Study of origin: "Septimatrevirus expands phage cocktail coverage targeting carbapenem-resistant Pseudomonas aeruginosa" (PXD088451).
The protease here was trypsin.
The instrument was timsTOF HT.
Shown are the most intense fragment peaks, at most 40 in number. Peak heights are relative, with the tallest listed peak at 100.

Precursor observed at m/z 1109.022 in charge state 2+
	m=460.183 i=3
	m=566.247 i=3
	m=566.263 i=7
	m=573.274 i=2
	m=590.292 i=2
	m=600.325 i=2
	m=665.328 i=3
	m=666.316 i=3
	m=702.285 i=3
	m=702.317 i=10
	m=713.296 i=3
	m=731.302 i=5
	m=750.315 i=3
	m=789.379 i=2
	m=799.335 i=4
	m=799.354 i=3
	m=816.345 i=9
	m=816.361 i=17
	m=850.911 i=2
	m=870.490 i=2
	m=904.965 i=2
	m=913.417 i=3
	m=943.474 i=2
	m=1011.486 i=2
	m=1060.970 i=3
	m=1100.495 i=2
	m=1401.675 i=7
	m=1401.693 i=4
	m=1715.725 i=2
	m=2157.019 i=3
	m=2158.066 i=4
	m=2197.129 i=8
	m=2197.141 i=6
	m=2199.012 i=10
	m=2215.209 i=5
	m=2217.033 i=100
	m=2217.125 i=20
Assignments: y4 566.263 | y5 665.328 | y11 1401.675 | y15^2 943.474 | b4 460.183 | b5 573.274 | b6 702.317 | b7 816.361 | b8 913.417 | b7-NH3 799.335 | precursor-NH3^2 1100.495 | precursor 2217.033
What it could be: {"MAEQLENPPQDWLVFDER": "very likely"}
Chemical formula: C98H145N25O32S | Matched intensity: 59% | Backbone bonds with an ion: 8 of 17 | Measured neutral mass: 2216.029 Da